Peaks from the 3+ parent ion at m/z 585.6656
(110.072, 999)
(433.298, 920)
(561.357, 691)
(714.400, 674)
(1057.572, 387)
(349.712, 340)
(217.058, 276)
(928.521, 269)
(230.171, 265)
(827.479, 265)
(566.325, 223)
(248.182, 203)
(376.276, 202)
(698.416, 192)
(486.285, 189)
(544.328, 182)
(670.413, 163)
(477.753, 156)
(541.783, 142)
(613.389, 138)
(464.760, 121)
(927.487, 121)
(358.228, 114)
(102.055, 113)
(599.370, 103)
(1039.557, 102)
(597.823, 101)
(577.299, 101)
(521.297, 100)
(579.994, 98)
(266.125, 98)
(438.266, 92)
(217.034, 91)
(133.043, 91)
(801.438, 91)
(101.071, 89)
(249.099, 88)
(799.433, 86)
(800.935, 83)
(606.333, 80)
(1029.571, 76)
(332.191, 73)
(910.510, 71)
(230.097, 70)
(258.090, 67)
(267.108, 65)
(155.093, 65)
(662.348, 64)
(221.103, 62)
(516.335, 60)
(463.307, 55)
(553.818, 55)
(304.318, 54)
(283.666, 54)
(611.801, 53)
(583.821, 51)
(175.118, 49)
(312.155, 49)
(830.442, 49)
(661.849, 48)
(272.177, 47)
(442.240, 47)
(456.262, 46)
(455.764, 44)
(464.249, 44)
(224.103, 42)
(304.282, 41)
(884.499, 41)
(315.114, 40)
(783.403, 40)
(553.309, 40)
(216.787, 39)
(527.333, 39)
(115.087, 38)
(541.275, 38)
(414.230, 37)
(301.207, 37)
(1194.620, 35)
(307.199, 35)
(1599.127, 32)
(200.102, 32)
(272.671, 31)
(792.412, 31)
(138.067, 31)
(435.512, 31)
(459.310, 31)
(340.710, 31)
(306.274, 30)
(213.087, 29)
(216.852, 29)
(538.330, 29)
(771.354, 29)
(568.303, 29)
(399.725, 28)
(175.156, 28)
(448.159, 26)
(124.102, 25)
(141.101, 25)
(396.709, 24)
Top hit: (+229.16)-QQLDLTEHQGK(+229.16)
Conf.: 99%
Modified residues: a TMT 6/10/11-plex tag on the N-terminus and a TMT 6/10/11-plex tag on K11
Formula: C70[13C]8H129N19[15N]2O24
Precursor mass error: +1.2 ppm
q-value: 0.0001
Species: Rattus norvegicus
Measured neutral mass: 1753.975 Da
Order not shown by the fragments: none
Ions assigned: {"y1": 376.276, "y2": 433.298, "y3": 561.357, "y4": 698.416, "y4++": 349.712, "y5++": 414.230, "y6++": 464.760, "y7++": 521.297, "b1": 358.228, "b2": 486.285, "b3": 599.370, "b4": 714.400, "b5": 827.479, "b6": 928.521, "b7": 1057.572, "b8": 1194.620, "b8++": 597.823, "b9++": 661.849, "y3-NH3": 544.328, "y3-NH3++": 272.671, "b6-H2O": 910.510, "b7-H2O": 1039.557, "a7": 1029.571, "prec-NH3+++": 579.994, "internal-EH-H2O": 249.099, "internal-HQ": 266.125, "internal-EH": 267.108, "imm Q": 101.071, "imm E": 102.055, "imm H": 110.072, "cleaved tag": 230.171, "b9++ isotope": 662.348}

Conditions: Organism: Rattus norvegicus. The sample: material: adenohypophysis; multiplexed conditions: negative control and GnRH (gonadorelin) treated. Protein digestion was performed with trypsin. Instrument: Q Exactive HF; fragmentation: HCD.